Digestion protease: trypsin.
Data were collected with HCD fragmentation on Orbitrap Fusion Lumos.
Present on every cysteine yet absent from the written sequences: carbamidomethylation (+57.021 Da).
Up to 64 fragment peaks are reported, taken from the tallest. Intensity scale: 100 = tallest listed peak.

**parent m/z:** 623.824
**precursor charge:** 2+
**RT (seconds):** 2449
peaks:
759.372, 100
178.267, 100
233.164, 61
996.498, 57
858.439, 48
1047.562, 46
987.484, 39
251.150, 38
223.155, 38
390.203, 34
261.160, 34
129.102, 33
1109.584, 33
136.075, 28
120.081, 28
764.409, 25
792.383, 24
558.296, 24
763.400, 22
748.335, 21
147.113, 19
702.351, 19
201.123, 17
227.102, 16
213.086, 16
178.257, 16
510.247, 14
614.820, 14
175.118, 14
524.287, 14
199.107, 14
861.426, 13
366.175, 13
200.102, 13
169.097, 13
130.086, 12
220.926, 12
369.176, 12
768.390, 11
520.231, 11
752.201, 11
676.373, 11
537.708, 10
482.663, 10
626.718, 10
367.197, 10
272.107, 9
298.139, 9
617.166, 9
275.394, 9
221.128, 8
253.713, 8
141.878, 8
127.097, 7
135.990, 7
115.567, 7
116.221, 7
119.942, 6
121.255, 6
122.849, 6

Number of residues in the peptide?
The peptide is 11 residues long.

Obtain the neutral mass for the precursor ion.
First m/z − 1.00728, then × 2: 1245.633 Da.

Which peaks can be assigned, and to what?
* 996.498 = y9
* 251.150 = b2
* 223.155 = a2
* 390.203 = b7++
* 129.102 = y1-H2O
* 1109.584 = y10
* 136.075 = immonium Y
* 147.113 = y1
* 614.820 = precursor-H2O++
* 366.175 = b3
* 130.086 = y1-NH3
* 768.390 = y7
* 367.197 = y3

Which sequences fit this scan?
HLDLSNVTGYK [confident]

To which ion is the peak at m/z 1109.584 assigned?
That's y10 at m/z 1109.584, in other words the last 10 residues (LDLSNVTGYK), charge 1+.

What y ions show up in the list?
y1, y3, y7, y9 and y10.